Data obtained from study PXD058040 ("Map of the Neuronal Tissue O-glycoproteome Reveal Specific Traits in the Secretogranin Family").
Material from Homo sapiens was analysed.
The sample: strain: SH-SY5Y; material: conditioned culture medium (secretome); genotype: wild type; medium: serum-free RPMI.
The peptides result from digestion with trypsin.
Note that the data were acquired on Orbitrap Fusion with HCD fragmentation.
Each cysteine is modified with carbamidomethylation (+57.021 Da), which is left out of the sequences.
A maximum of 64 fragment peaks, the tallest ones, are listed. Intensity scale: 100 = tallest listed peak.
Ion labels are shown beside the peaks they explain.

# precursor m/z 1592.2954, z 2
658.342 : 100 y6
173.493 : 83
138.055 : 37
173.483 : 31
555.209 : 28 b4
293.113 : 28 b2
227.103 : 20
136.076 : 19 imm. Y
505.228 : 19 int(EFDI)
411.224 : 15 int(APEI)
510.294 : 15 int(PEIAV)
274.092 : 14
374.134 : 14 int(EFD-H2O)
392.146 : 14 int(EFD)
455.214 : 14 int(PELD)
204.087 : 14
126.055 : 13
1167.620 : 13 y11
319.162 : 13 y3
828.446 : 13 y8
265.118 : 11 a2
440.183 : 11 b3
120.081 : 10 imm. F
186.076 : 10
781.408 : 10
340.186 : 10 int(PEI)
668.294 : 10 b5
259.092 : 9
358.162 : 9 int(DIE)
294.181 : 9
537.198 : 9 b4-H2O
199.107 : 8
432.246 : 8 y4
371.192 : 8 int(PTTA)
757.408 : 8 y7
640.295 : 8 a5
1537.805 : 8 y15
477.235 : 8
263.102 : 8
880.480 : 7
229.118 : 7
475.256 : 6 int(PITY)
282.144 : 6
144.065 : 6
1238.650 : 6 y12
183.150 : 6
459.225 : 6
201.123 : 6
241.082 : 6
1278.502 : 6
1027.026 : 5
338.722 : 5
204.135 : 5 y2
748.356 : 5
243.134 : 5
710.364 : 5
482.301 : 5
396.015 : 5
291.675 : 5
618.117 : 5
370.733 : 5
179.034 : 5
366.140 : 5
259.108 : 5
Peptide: YEFDIEFDIPITYPTTAPEIAVPELDGK
Probability correct: 0.90
Modified residues: none; Elemental formula: C149H219N29O48; Calculated monoisotopic mass: 3182.5587 Da; Precursor error: +5.5 ppm; Share of listed intensity explained: 52%; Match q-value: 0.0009; Protein match: Ubiquitin-fold modifier-conjugating enzyme 1 (UFC1, Q9Y3C8); Residues: 78-105; Species: Homo sapiens; Residues whose order the peaks leave open: Y1-E2, E6-Y13, P14-T16, P18-I20, P23-E24, G27-K28